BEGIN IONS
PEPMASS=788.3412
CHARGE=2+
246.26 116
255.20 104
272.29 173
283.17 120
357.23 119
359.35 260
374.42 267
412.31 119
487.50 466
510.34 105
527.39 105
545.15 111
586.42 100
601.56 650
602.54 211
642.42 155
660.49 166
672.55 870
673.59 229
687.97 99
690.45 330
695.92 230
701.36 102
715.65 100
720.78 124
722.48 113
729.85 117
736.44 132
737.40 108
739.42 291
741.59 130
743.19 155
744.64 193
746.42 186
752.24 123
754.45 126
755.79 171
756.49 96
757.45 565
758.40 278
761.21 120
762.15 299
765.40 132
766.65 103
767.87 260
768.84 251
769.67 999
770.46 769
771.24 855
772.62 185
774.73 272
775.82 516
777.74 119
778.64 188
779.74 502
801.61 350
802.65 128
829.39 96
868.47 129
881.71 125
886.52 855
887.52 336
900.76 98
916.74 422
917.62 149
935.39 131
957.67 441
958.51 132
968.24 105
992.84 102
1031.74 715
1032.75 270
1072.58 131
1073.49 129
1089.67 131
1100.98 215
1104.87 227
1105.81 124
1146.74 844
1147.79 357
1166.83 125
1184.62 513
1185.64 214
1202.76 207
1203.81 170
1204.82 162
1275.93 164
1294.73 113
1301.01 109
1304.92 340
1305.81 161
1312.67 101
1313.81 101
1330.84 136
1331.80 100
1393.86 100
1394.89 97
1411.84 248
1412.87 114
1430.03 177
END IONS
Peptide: EGNEDDDEANLQVK
How sure: 0.99
Molecular formula: C62H98N18O30
Calculated mass: 1574.6696 Da
Intensity explained: 43%
Backbone bonds with an ion: 9 of 13
Protein's organism: Selaginella moellendorffii
Observed mass: 1574.668 Da
Fragment ions: 246.26: y2, 374.42: y3, 412.31: b4-H2O, 487.50: y4, 527.39: b5-H2O, 601.56: y5, 602.54: y5 13C, 642.42: b6-H2O, 660.49: b6, 672.55: y6, 673.59: y6 13C, 757.45: b7-H2O, 779.74: prec-H2O++, 801.61: y7, 802.65: y7 13C, 886.52: b8-H2O, 887.52: b8-H2O 13C, 916.74: y8, 917.62: y8 13C, 1031.74: y9, 1032.75: y9 13C, 1089.67: b10, 1146.74: y10, 1147.79: y10 13C, 1184.62: b11-H2O, 1185.64: b11-H2O 13C, 1202.76: b11, 1203.81: b11 13C, 1312.67: b12-H2O, 1313.81: b12-H2O 13C

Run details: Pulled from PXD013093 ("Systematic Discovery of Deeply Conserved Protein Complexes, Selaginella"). The sample analysed here came from Selaginella moellendorffii. Sample details: run type: fraction series; material: green tissue; extract: native protein extract, size exclusion chromatography; fraction: SEC fraction 23. Proteolytic enzyme: trypsin. The mass spectrometer used for acquisition was Orbitrap Fusion Lumos. Low-resolution MS/MS; allow 0.5 m/z on fragment masses.